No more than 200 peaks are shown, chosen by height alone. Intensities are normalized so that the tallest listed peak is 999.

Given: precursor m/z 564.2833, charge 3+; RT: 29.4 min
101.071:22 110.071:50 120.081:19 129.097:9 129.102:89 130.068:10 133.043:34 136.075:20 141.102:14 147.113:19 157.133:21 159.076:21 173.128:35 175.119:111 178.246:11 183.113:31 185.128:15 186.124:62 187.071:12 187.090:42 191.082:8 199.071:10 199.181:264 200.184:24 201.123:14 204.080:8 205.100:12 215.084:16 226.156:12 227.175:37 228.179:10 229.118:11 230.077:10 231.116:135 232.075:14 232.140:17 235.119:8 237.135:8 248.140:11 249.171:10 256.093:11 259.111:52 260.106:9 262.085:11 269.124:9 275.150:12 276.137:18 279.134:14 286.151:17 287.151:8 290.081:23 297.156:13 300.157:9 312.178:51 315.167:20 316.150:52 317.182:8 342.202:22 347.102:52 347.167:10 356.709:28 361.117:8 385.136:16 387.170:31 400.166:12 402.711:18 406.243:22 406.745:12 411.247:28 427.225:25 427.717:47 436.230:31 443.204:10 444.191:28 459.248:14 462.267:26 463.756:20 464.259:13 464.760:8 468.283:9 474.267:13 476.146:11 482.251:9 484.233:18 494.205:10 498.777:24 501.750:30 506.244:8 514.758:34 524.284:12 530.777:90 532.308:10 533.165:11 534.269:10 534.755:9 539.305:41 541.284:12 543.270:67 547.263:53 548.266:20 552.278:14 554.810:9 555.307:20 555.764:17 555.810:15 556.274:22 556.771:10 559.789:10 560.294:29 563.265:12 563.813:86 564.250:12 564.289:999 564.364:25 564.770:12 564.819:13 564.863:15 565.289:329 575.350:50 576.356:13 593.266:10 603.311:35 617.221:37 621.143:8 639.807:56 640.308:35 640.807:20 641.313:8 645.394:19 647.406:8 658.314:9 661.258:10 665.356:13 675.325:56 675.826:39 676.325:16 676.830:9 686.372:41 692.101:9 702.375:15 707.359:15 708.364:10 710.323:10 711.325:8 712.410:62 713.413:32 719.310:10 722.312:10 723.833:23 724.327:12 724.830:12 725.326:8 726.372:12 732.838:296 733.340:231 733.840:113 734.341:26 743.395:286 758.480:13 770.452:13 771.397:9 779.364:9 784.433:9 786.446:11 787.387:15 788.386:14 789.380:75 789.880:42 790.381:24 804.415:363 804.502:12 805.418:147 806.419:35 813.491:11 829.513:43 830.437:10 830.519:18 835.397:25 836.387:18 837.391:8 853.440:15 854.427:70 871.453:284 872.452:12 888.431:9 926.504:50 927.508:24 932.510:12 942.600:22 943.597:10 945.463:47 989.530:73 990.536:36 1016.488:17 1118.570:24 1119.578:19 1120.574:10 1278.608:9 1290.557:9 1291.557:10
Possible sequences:
  LIDAC[Carbamidomethyl]EGKPFTFHR [confident]
Modified residues: carbamidomethylation on C5; Chemical formula: C76H115N21O21S; Theoretical neutral mass: 1689.8297 Da; Precursor error: -1.0 ppm; Share of listed intensity explained: 36%; Protein match: PF03932 family protein CutC (cutC, A0A2A6EE45); Residues: 109-122; Observed mass: 1689.828 Da
What each peak is: 110.071 (immonium H), 120.081 (immonium F), 133.043 (immonium C(cam)), 175.119 (y1), 199.181 (a2), 200.184 (a2 iso1), 227.175 (b2), 228.179 (b2 iso1), 297.156 (internal EGK-H2O), 300.157 (internal IDA), 312.178 (y2), 315.167 (internal EGK), 342.202 (b3), 347.102 (internal DAC[Carbamidomethyl]), 361.117 (internal AC[Carbamidomethyl]E), 402.711 (y6^2+), 459.248 (y3), 476.146 (internal DAC[Carbamidomethyl]E), 484.233 (b9-NH3^2+), 543.270 (y4-NH3), 559.789 (y9^2+), 560.294 (y4), 639.807 (y10^2+), 640.308 (y10^2+ iso1), 640.807 (y10^2+ iso2), 641.313 (y10^2+ iso3), 675.325 (y11^2+), 675.826 (y11^2+ iso1), 676.325 (y11^2+ iso2), 676.830 (y11^2+ iso3), 707.359 (y5), 708.364 (y5 iso1), 723.833 (y12-H2O^2+), 732.838 (y12^2+), 733.340 (y12^2+ iso1), 733.840 (y12^2+ iso2), 734.341 (y12^2+ iso3), 787.387 (y6-NH3), 788.386 (y6-NH3 iso1), 789.380 (y13^2+), 789.880 (y13^2+ iso1), 790.381 (y13^2+ iso2), 804.415 (y6), 805.418 (y6 iso1), 806.419 (y6 iso2), 932.510 (y7), 989.530 (y8), 990.536 (y8 iso1), 1118.570 (y9), 1119.578 (y9 iso1), 1120.574 (y9 iso2), 1278.608 (y10)

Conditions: Species sampled: Prevotella intermedia ATCC 25611 = DSM 20706. The sample: strain: ATCC 25611. Protein digestion was performed with trypsin. How were the spectra acquired? On Orbitrap Fusion Lumos, using HCD.